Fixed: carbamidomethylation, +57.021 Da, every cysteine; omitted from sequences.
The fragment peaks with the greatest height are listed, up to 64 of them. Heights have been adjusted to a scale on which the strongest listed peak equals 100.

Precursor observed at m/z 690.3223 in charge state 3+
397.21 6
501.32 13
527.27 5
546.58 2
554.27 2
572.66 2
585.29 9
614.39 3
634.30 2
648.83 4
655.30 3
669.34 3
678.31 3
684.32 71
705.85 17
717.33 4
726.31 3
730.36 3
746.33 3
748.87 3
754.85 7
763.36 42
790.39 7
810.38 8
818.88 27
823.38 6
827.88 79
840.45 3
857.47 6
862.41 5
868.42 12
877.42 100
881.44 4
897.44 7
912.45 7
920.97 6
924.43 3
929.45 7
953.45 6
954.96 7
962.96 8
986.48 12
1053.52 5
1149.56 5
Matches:
1. EWVEDNKDRLEEESYK: secure
Formula: C89H133N23O34 | Precursor mass error: +3.2 ppm | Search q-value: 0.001 | Neutral mass: 2067.945 Da | Order taken from the database: E1-W2, K7-D8, R9-E11, S14-K16
Peak annotations:
y14++ 877.42
y13++ 827.88
parent-H2O+++ 684.32
y12++ 763.36
y13-H2O++ 818.88
y11++ 705.85
y14-H2O++ 868.42
y12-NH3++ 754.85
y3+ 397.21
y8+ 1053.52
y8++ 527.27
y10++ 648.83
y5+ 655.30
b10-H2O++ 634.30

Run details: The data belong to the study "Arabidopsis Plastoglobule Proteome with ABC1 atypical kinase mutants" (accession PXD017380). The sample is from Arabidopsis thaliana. The sample: strain: Col-0; time: 2.5 weeks growth; medium: soil, 16 hour photoperiod. Peptides were generated by digestion with trypsin. Source instrument: Q Exactive.